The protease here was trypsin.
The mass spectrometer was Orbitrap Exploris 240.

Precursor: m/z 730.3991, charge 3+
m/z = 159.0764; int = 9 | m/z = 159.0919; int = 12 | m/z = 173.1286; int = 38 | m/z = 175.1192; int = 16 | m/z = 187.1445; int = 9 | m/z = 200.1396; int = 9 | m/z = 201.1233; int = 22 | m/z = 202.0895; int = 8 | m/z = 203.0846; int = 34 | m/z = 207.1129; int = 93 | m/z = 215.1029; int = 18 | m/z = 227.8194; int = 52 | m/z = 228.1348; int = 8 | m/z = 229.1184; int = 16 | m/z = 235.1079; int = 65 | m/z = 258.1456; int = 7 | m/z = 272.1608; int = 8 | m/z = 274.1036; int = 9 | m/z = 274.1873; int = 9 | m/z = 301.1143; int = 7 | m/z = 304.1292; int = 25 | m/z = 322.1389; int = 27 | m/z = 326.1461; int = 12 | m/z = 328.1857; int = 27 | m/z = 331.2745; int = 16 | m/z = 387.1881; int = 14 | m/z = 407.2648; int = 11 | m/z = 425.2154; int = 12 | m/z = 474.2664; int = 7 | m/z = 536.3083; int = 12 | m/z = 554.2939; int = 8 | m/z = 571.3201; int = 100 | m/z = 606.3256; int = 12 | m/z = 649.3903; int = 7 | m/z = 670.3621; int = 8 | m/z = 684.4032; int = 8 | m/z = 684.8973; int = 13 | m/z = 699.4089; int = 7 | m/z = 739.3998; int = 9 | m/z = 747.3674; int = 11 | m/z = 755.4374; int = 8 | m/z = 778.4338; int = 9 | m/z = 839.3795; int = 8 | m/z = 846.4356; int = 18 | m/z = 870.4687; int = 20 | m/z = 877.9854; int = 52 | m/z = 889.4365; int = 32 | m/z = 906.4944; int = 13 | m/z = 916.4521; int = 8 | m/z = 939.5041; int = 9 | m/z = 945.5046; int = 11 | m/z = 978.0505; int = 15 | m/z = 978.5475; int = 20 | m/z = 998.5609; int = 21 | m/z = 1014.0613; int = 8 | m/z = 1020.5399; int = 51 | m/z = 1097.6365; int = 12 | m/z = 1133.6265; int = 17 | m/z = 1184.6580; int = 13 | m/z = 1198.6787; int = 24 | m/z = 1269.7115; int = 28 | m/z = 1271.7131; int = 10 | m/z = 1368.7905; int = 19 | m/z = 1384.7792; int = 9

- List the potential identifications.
  YASIGDTIVATVKDAIPGGNVK, 0.99

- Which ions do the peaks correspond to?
  - y6, 571.3201
- a2, 207.1129
- b2, 235.1079
- y18++, 877.9854
- int. SI-CO, 173.1286
- y13, 1269.7115
- b3, 322.1389
- b3-H2O, 304.1292
- y12, 1198.6787
- int. SI, 201.1233
- y10, 998.5609
- y20++ isotope, 978.5475
- y9, 870.4687
- y14, 1368.7905
- y20++, 978.0505
- int. IGDT, 387.1881
- y14++, 684.8973
- int. PGGNV, 425.2154
- int. PGGN, 326.1461
- y11, 1097.6365
- int. GDT, 274.1036
- int. AS, 159.0764
- y6-NH3, 554.2939
- y7, 684.4032
- y8, 755.4374
- int. ASI, 272.1608
- y5, 474.2664
- int. SIG, 258.1456

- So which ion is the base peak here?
  The peak at m/z 571.3201 is the ion y6, which here means the last 6 residues (PGGNVK), charge 1+.

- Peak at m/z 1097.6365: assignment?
  Peak m/z 1097.6365 -> y11: the last 11 residues (VKDAIPGGNVK), charge 1+.

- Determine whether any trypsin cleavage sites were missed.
  1 missed: after K13.